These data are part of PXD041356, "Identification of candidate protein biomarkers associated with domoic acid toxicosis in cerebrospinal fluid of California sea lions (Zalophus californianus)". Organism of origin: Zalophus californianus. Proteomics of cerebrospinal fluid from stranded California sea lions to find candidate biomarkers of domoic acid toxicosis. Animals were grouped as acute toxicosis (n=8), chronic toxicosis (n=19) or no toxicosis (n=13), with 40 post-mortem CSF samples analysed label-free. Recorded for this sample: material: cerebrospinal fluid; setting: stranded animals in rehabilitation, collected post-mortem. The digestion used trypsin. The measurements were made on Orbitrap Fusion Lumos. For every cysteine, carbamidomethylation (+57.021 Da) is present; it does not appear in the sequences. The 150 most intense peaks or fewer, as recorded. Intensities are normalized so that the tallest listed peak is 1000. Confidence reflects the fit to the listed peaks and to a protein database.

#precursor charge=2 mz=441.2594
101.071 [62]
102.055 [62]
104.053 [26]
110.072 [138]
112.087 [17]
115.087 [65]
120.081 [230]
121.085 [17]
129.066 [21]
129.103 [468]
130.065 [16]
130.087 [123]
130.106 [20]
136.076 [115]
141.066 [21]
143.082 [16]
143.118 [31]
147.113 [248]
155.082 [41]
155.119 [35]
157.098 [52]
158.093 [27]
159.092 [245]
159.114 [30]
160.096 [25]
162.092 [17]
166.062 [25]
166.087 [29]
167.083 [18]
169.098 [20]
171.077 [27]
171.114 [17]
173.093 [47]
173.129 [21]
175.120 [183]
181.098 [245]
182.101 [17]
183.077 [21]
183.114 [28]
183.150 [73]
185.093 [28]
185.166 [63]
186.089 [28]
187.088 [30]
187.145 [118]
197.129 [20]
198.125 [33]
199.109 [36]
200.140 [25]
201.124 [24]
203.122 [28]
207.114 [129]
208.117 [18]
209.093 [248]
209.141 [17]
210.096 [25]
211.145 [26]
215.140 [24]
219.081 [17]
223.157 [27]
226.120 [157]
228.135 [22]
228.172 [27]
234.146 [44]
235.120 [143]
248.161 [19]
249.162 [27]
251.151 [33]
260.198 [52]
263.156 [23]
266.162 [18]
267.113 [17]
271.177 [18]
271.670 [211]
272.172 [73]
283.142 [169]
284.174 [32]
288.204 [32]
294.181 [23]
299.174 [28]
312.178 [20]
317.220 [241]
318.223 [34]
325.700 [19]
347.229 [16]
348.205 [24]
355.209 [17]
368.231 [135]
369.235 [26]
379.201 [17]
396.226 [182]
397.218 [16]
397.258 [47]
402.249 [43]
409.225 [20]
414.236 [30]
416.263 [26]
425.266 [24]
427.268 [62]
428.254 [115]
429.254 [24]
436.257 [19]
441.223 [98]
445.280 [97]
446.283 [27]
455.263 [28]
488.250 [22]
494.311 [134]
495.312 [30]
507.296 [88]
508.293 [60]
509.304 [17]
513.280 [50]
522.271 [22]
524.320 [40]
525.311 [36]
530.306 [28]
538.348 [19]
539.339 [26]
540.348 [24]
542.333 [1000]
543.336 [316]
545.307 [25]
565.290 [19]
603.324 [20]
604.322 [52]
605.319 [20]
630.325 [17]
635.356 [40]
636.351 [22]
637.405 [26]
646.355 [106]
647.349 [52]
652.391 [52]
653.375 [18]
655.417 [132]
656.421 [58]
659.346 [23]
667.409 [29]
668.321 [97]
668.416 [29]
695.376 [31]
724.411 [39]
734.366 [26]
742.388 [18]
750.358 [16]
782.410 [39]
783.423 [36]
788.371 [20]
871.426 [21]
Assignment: EPLPQGIK (99%)
PTMs: none; Elemental formula: C40H68N10O12; Calculated mass: 880.5018 Da; Bonds covered: 6 of 7; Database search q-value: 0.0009; From protein: Paralemmin-1 (PALM, A0A6J2CF06); Location: 189-196; Observed mass: 880.504 Da
Assigned peaks:
m/z 147.113: y1
m/z 260.198: y2
m/z 317.220: y3
m/z 445.280: y4
m/z 542.333: y5
m/z 271.670: y5++
m/z 655.417: y6
m/z 129.103: y1-H2O
m/z 130.087: y1-NH3
m/z 427.268: y4-H2O
m/z 428.254: y4-NH3
m/z 525.311: y5-NH3
m/z 263.156: y5-NH3++
m/z 209.093: b2-H2O
m/z 102.055: a1
m/z 199.109: a2
m/z 283.142: int(PQG)
m/z 299.174: int(QGI)
m/z 396.226: int(LPQG)
m/z 436.257: int(PLPQ)
m/z 101.071: Q immonium
m/z 130.106: y1-H2O 13C
m/z 210.096: b2-H2O 13C
m/z 272.172: y5++ 13C
m/z 318.223: y3 13C
m/z 429.254: y4-NH3 13C
m/z 446.283: y4 13C
m/z 543.336: y5 13C
m/z 656.421: y6 13C